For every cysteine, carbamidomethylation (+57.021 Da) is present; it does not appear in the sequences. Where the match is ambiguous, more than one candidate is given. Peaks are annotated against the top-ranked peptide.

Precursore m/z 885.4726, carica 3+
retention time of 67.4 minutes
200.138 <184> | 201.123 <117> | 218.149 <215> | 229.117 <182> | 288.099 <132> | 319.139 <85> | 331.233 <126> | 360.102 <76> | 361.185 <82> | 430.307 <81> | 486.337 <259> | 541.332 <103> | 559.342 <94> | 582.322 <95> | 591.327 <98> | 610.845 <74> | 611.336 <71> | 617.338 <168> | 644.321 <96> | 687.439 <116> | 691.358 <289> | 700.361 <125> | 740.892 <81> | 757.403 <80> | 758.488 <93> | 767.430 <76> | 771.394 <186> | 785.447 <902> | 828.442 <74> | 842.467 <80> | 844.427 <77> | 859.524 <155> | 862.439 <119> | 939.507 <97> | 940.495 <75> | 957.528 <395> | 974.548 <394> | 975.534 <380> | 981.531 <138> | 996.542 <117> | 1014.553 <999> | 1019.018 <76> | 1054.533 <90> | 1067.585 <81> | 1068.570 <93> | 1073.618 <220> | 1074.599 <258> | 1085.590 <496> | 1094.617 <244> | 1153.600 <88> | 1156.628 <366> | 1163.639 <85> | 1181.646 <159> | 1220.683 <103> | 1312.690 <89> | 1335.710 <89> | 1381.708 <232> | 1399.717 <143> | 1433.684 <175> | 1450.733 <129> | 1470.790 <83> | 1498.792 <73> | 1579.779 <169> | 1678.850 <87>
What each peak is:
486.34 → y4
785.45 → y7
957.53 → y9
1014.55 → y10
1085.59 → y11
1156.63 → y12
229.12 → b2
771.39 → b7
981.53 → b9
1094.62 → b10
1181.65 → b11
591.33 → b11++
1312.69 → b12
1399.72 → b13
700.36 → b13++
1498.79 → b14
767.43 → y7-H2O
996.54 → y10-H2O
1067.59 → y11-H2O
1068.57 → y11-NH3
828.44 → y17-H2O++
1163.64 → b11-H2O
582.32 → b11-H2O++
1381.71 → b13-H2O
691.36 → b13-H2O++
740.89 → b14-H2O++
1019.02 → b21-NH3++
201.12 → a2
1470.79 → a14
611.34 → PSDLVV internal
Proposed sequence: LDVDTARPLLSMSVAAGATPSDLVVR
Assignment confidence: good, 90%
Modifications: none | Calculated monoisotopic mass: 2653.4109 Da | Bond coverage: 13 of 25 | Organism: Phaeodactylum tricornutum | Neutral mass: 2653.396 Da | Residues the ladder does not order: L1-D2, V3-R7, P8-L9, A18-T19, P20-D22, L23-R26

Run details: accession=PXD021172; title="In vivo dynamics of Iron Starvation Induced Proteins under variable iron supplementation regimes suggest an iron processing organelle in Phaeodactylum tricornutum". Sample source (organism): Phaeodactylum tricornutum. Sample conditions: material: cells. Protease used: trypsin. Tandem mass spectra were obtained on Q Exactive Plus.